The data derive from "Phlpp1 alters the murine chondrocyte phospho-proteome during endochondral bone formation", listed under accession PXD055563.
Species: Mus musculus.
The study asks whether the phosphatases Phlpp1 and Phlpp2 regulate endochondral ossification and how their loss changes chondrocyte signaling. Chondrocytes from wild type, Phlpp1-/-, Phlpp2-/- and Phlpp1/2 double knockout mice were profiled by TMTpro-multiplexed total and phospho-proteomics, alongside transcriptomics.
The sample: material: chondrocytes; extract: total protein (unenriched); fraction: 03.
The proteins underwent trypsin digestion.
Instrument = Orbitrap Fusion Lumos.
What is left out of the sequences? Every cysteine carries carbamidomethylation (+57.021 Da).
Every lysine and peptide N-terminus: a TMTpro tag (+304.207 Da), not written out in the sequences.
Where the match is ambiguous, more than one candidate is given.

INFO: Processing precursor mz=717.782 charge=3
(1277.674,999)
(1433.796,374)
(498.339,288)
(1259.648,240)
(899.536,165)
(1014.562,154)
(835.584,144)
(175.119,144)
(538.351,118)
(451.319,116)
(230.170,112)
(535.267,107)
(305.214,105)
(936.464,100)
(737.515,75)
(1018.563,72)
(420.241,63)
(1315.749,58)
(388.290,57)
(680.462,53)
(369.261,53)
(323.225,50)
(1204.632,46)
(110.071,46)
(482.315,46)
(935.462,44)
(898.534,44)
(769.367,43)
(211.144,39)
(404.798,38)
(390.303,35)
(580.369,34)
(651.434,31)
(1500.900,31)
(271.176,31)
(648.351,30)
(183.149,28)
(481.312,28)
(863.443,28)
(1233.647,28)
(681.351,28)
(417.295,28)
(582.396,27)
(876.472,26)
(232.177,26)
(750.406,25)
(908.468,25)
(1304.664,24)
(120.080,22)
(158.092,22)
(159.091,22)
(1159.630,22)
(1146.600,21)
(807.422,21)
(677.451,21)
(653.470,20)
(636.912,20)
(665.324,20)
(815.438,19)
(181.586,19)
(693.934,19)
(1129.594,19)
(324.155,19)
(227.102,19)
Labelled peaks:
451.319	y1 +K
538.351	y2 +S
651.434	y3 +I
1315.749	y9
737.515	b1 +K
369.261	b1^2
580.369	b5^2
636.912	b6^2 +L
693.934	b7^2 +N
1500.900	b8 +N
305.214	whole tag
Candidate sequences:
#1 KVPPELNNISK, 90%
PTMs: only the fixed ones
Calculated mass: 2150.3245 Da
Intensity explained: 14%
Cleavages seen: 8 of 10
Organism: Mus musculus
Residues whose order the peaks leave open: P3-E5
Apparently also in the isolation window: DDITGEPLIR [z=2] - y1 175.119, y4 498.339, b2 535.267, b3 648.351, y8 898.534, b6 935.462